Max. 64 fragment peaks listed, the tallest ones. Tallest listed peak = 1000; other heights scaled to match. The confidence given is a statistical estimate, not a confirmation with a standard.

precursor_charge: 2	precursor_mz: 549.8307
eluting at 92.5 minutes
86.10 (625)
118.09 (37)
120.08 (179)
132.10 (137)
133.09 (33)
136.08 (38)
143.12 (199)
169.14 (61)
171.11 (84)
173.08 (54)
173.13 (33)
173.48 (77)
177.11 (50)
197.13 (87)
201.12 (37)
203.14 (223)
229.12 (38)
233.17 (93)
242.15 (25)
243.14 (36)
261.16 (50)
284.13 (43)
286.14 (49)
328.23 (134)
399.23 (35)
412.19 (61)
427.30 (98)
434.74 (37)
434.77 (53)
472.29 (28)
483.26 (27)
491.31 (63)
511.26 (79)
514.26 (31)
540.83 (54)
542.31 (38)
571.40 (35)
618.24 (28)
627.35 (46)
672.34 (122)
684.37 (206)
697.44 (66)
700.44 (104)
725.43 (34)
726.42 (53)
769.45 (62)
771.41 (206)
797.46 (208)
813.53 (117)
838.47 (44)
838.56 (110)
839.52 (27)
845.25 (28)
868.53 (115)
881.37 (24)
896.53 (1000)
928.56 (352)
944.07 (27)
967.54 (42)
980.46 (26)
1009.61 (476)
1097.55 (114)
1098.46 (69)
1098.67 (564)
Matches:
* GLDLERLVLA (prob. 0.99)
PTMs: none; Elemental formula: C49H87N13O15; Monoisotopic mass: 1097.6445 Da; Precursor error: +2.2 ppm; Share of listed intensity explained: 63%; Bond coverage: 8 of 9; Protein: Isovaleryl-CoA dehydrogenase, mitochondrial (IVD, P26440); Protein positions: 282-291; Organism: Homo sapiens; Measured neutral mass: 1097.647 Da
Annotated peaks:
86.10  Imm-L/I
143.12  a2
171.11  b2
201.12  int(LD-CO)
203.14  y2
229.12  int(LD)
243.14  int(LE)
286.14  b3
399.23  b7++
514.26  int(DLER)
540.83  precursor-H2O++
571.40  y5
684.37  b6
700.44  y6
797.46  b7
813.53  y7
868.53  a8
896.53  b8
928.56  y8
1009.61  b9
1098.67  precursor

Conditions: The sample under study is from Homo sapiens. Experimental condition: run type: fraction series; strain: SK-N-MC expressing HLA-A*02:01; material: cells; health: Ewing sarcoma; treatment: untreated; extract: HLA class I peptides (bb7.2 immunoprecipitation); fraction: 7. These peptides were analyzed without prior protease digestion. Data were collected on Orbitrap Fusion.